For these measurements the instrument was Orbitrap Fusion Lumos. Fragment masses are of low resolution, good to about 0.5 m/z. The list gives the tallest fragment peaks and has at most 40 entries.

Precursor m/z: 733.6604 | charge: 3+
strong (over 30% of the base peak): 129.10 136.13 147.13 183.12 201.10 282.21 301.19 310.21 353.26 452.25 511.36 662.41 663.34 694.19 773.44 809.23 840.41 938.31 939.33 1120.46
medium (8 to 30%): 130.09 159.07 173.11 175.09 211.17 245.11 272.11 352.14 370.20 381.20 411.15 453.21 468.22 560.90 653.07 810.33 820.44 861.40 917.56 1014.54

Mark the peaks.
147.13 is y1, 310.21 is y2, 381.20 is y3, 452.25 is y4, 662.41 is y6, 861.40 is y8, 301.19 is b2, 468.22 is b3, 694.19 is b5, 809.23 is b6, 938.31 is b7, 129.10 is y1-H2O, 773.44 is y7-NH3, 370.20 is b3-H3PO4, 840.41 is b7-H3PO4, 560.90 is b9-H2O 2+, 136.13 is Imm-Y, 663.34 is y6 isotope, 810.33 is b6 isotope, 939.33 is b7 isotope

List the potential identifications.
HYS[Phospho]PEDELSAEAQPIAAYK
Confidence in the match: 0.99